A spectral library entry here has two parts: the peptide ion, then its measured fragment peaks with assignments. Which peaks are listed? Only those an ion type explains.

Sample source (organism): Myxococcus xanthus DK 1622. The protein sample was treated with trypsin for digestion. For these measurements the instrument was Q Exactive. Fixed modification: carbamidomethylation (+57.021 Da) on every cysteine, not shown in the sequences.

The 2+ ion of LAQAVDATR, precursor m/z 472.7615
72.082 100 Imm-V
74.061 3 Imm-T
84.045 8 Imm-Q-NH3
86.097 42 Imm-L/I
101.071 22 Imm-Q
157.134 21 a2
158.092 3 y1-NH3
175.119 19 y1
185.128 13 b2
271.140 3 int. AQA
313.186 5 b3
347.203 13 y3
371.696 14 y7-H2O²⁺
462.230 13 y4
561.299 13 y5
632.335 21 y6
743.371 5 y7-NH3
760.393 10 y7
831.438 6 y8
Certainty: secure

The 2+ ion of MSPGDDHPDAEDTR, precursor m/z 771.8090
175.119 5 y1
191.085 3 a2
219.080 3 b2
270.108 6 int. PGD
276.166 100 y2
385.134 13 int. PGDD
522.193 16 int. PGDDH
591.270 12 y5
662.773 67 y12²⁺
706.293 20 y6
740.259 10 b7
762.809 5 p-H2O²⁺
803.354 41 y7
940.402 14 y8
1055.435 4 y9
1267.432 13 b12
1324.521 4 y12
Certainty: secure

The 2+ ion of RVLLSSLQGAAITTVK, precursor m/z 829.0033
129.102 44 y1-H2O
130.086 31 y1-NH3
147.113 73 y1
246.181 49 y2
347.228 40 y3
448.277 60 y4
477.790 51 b9²⁺
513.308 70 b10²⁺
548.828 83 b11²⁺
561.360 15 y5
605.368 27 b12²⁺
646.888 19 b13-H2O²⁺
655.893 20 b13²⁺
697.413 26 b14-H2O²⁺
769.490 16 b7
820.000 32 p-H2O²⁺
820.497 46 p-NH3²⁺
897.556 28 b8
1025.610 31 b10
1096.646 100 b11
1181.739 25 a12
1209.735 55 b12
1310.784 22 b13
1393.811 17 b14-H2O
1411.827 32 b14
1510.897 30 b15
Certainty: secure

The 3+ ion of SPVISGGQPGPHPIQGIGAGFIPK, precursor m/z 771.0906
169.134 11 int. PV-CO
185.092 44 b2
185.165 7 int. VI-CO
197.129 13 int. PV
201.123 5 int. IS
213.160 3 int. VI
226.155 15 y2-H2O
244.166 100 y2
256.166 3 a3
266.150 11 b3-H2O
284.161 89 b3
310.213 5 int. PVI
330.140 4 int. SGGQ
357.250 8 y3
369.250 14 a4
389.193 5 int. PGPH
397.245 18 b4
466.266 3 b5-H2O
484.277 5 b5
561.342 3 y5
689.400 4 y7
726.380 4 b8
793.445 26 y16²⁺
859.507 4 y9
863.425 6 b10-NH3
885.986 3 y18²⁺
914.496 13 y19²⁺
958.013 35 y20²⁺
987.561 3 y10
1014.557 17 y21²⁺
1015.056 24 y21²⁺ iso1
1064.093 5 y22²⁺
1064.590 8 y22²⁺ iso1
1197.700 14 y12
Certainty: secure

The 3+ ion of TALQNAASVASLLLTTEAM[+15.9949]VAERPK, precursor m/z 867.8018
185.129 10 int. AL
242.150 96 int. LQ
243.110 10 int. QN
244.165 28 y2
268.167 10 b3-H2O
286.176 62 b3
314.144 11 int. QNA
356.194 23 int. LQN
400.266 25 y3
414.236 12 b4
511.251 31 b5-NH3
582.290 15 b6-NH3
600.340 36 y5
681.361 12 y12²⁺
699.409 25 y6
794.434 9 y14²⁺
837.959 14 y15²⁺
846.453 27 y7
873.477 36 y16²⁺
917.486 40 y8
923.008 14 y17²⁺
966.528 64 y18²⁺
970.045 15 y19-CH4SO²⁺
970.552 25 y19-CH4SO²⁺ iso1
982.531 12 y9-CH4SO
1002.048 68 y19²⁺
1037.566 31 y20²⁺
1038.071 43 y20²⁺ iso1
1046.527 31 y9
1083.573 21 y10-CH4SO
1094.582 52 y21²⁺
1127.616 11 b12
1147.579 39 y10
1158.620 34 y22²⁺
1184.635 31 y11-CH4SO
1248.631 100 y11
1297.706 25 y12-CH4SO
1361.703 75 y12
1474.796 60 y13
1587.853 10 y14
1674.907 11 y15
1745.942 26 y16
Certainty: secure